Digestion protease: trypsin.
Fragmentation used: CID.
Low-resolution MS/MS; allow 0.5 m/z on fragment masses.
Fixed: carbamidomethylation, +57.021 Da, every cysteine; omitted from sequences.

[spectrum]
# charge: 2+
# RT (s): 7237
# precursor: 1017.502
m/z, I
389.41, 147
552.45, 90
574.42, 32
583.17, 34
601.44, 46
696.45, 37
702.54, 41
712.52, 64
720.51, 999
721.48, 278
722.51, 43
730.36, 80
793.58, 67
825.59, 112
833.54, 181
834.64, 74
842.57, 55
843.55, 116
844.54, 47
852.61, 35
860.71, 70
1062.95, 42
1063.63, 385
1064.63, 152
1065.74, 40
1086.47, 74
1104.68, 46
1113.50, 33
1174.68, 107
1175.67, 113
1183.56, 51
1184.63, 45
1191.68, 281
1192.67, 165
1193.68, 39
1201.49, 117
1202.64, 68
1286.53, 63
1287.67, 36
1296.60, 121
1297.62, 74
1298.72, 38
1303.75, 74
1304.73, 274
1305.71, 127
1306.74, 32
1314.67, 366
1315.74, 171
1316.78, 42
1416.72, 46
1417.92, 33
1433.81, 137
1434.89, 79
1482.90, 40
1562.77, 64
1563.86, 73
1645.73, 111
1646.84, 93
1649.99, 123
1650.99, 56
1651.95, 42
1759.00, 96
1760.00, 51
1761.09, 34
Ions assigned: 389.41: y3+ | 552.45: y4+ | 583.17: b6-H2O+ | 601.44: b6+ | 712.52: b7-H2O+ | 720.51: y6+ | 721.48: y6+ iso1 | 730.36: b7+ | 825.59: b8-H2O+ or y14++ | 833.54: y7+ | 834.64: y7+ iso1 | 843.55: b8+ | 844.54: b8+ iso1 | 1063.63: y9+ | 1064.63: y9+ iso1 | 1086.47: b10+ | 1174.68: y10-NH3+ | 1183.56: b11-H2O+ | 1191.68: y10+ | 1192.67: y10+ iso1 | 1201.49: b11+ | 1202.64: b11+ iso1 | 1296.60: b12-H2O+ | 1304.73: y11+ | 1305.71: y11+ iso1 | 1314.67: b12+ | 1315.74: b12+ iso1 | 1416.72: y12-NH3+ | 1433.81: y12+ | 1434.89: y12+ iso1 | 1482.90: b14+ | 1562.77: y13+ | 1563.86: y13+ iso1 | 1645.73: b15+ | 1646.84: b15+ iso1 | 1649.99: y14+ | 1650.99: y14+ iso1 | 1759.00: b16+ | 1760.00: b16+ iso1
Hits:
#1 EALASEELQDDLPAYIEK, firm
Modifications: none
Calculated mass: 2032.9841 Da
Backbone bonds with an ion: 12 of 17
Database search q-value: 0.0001
From protein: Lytic murein transglycosylase (B9G79_12350, A0A1Z3NA02)
Location: 156-173
Protein's organism: Bdellovibrio bacteriovorus
Precursor neutral mass: 2032.989 Da
Residues the ladder does not order: E1-A4, P13-A14, E17-K18